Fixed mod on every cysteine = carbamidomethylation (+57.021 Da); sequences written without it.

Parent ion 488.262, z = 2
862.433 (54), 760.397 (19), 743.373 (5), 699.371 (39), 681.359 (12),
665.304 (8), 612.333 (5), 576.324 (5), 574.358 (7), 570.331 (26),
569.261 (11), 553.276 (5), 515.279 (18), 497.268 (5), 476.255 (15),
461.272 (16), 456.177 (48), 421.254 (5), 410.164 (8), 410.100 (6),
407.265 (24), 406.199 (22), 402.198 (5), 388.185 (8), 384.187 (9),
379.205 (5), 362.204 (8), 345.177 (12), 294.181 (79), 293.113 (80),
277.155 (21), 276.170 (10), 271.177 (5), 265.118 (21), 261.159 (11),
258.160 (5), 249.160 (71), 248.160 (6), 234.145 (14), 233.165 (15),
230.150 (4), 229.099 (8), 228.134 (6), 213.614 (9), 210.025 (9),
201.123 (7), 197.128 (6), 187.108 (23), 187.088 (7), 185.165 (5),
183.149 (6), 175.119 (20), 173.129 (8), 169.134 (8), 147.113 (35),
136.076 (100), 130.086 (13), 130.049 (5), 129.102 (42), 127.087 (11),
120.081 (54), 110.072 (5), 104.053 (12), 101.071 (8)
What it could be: {"IYEYLFK": "99%"}
Modifications: none
Calculated monoisotopic mass: 974.5113 Da
Share of listed intensity explained: 69%
Backbone bonds with an ion: 6 of 6
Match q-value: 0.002
Protein: Plectin/eS10 N-terminal domain-containing protein (DPMN_001113, A0A9D4MJB4)
Residues: 11-17
Cleavage: one end was not made by the enzyme
Order not fixed by the main ion series: none
Annotated peaks: 120.081 imm F, 129.102 y1-H2O, 130.086 y1-NH3, 136.076 imm Y, 147.113 y1, 233.165 int LF-CO, 249.160 a2, 261.159 int LF, 265.118 int YE-CO, 276.170 y2-H2O, 277.155 b2, 293.113 int YE, 294.181 y2, 388.185 b3-H2O, 406.199 b3, 407.265 y3, 456.177 int YEY, 569.261 b4, 570.331 y4, 681.359 y5-H2O, 699.371 y5, 862.433 y6

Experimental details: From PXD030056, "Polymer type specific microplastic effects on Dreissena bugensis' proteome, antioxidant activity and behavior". Source species: Dreissena rostriformis bugensis. Sample details: material: digestive gland. Protease for the digest: trypsin. Acquisition was done on Q Exactive HF-X.